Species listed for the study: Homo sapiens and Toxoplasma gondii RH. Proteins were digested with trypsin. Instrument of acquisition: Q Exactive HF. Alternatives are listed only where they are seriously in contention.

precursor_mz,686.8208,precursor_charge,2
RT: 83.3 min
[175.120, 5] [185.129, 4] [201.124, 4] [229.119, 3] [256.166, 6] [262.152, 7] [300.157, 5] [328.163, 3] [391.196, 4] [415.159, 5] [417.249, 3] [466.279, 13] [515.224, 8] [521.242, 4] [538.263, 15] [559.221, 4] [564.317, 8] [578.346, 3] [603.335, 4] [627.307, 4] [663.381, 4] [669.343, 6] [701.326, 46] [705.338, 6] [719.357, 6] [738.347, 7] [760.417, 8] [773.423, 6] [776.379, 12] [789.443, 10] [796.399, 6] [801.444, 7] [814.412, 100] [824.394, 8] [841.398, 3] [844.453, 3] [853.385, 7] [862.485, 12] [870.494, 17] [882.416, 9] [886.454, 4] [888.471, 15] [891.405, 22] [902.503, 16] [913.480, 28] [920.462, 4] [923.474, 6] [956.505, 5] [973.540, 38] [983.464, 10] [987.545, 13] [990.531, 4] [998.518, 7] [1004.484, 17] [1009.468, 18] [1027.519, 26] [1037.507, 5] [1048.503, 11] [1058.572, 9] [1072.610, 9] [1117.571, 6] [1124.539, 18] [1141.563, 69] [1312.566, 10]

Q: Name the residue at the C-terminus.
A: Arginine, i.e. R.

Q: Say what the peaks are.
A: y1 (175.120), y2 (262.152), int. NNV (328.163), y3 (391.196), y4-NH3 (521.242), y4 (538.263), y5 (701.326), y6-H2O (796.399), y6 (814.412), y7 (913.480), y8 (1027.519), y9-NH3 (1124.539), y9 (1141.563)

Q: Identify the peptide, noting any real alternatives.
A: AC(cam)NNVLYFESR
Reliability: 99%
Not ruled out: n/a

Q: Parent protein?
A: Brix domain-containing protein (BN1205_052570, B9QHC0, Toxoplasma gondii), residues 275 to 285.

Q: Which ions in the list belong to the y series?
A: y1, y2, y3, y4, y5, y6, y7, y8 and y9.

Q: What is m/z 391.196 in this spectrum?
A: The ion y3 accounts for m/z 391.196: the last 3 residues (ESR), charge 1+.